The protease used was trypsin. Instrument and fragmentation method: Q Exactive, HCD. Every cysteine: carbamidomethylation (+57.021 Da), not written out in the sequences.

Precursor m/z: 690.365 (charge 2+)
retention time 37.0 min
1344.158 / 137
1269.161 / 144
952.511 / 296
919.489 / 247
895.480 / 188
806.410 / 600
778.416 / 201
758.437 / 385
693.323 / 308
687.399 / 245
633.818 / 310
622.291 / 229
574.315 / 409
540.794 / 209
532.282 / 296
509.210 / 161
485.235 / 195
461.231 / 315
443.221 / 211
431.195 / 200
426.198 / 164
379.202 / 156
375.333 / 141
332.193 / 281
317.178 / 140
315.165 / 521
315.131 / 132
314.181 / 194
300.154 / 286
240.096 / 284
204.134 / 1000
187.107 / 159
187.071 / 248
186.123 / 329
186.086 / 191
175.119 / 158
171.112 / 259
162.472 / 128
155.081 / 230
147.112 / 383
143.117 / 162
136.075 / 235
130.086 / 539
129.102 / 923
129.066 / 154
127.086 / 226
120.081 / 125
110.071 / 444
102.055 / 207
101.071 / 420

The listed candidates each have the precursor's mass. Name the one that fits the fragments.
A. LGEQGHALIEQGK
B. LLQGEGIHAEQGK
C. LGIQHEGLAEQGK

A, that is, LGEQGHALIEQGK. The counts of b and y ions that match are 17 for A, 7 for B and 8 for C.

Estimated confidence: very strong, 99%
Explained peaks:
m/z 147.112: y1 +K
m/z 204.134: y2 +G
m/z 332.193: y3 +Q
m/z 461.231: y4 +E
m/z 574.315: y5 +I
m/z 687.399: y6 +L
m/z 758.437: y7 +A
m/z 895.480: y8 +H
m/z 952.511: y9 +G
m/z 540.794: y10²⁺ +Q
m/z 633.818: y12²⁺ +GE
m/z 171.112: b2 +LG
m/z 300.154: b3 +E
m/z 485.235: b5 +QG
m/z 622.291: b6 +H
m/z 693.323: b7 +A
m/z 806.410: b8 +L
m/z 919.489: b9 +I
m/z 129.102: y1-H2O
m/z 130.086: y1-NH3
m/z 186.123: y2-H2O
m/z 187.107: y2-NH3
m/z 314.181: y3-H2O
m/z 315.165: y3-NH3
m/z 443.221: y4-H2O
m/z 532.282: y10-NH3²⁺
m/z 143.117: a2
m/z 778.416: a8
m/z 186.086: internal QG
m/z 187.071: internal GE
m/z 101.071: imm. Q
m/z 102.055: imm. E
m/z 110.071: imm. H